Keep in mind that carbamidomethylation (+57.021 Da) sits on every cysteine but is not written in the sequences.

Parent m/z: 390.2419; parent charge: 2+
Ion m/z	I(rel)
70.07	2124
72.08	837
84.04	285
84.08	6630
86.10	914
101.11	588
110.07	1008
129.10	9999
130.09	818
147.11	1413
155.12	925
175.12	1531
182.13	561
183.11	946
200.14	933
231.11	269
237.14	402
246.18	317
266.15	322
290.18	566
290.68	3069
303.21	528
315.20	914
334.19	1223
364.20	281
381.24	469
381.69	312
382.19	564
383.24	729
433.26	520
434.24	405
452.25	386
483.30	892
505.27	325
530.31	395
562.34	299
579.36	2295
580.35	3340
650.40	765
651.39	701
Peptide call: KAPPAPAK 99%
Elemental formula: C36H62N10O9
Monoisotopic mass: 778.4701 Da
Precursor error: -1.1 ppm
Share of listed intensity explained: 69%
Order not shown by the fragments: P4-A5
Peak labels: y1 = 147.11 | y3 = 315.20 | y5 = 483.30 | y6 = 580.35 | y6^2+ = 290.68 | y7 = 651.39 | b2 = 200.14 | b6 = 562.34 | y1-H2O = 129.10 | y1-NH3 = 130.09 | b2-H2O = 182.13 | b2-NH3 = 183.11 | a1 = 101.11 | p-H2O^2+ = 381.24 | internal APP = 266.15 | internal PPAPA = 434.24 | P immonium = 70.07 | K-NH3 immonium = 84.08

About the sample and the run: Species: Homo sapiens. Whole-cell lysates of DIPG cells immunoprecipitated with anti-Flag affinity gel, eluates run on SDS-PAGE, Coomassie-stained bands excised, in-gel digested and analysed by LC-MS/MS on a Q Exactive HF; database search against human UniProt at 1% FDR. The sample: material: anti-Flag immunoprecipitate from whole-cell lysate; extract: Flag affinity pull-down, SDS-PAGE gel bands. Cleavage enzyme: trypsin. Instrument: Q Exactive HF (fragmentation by HCD).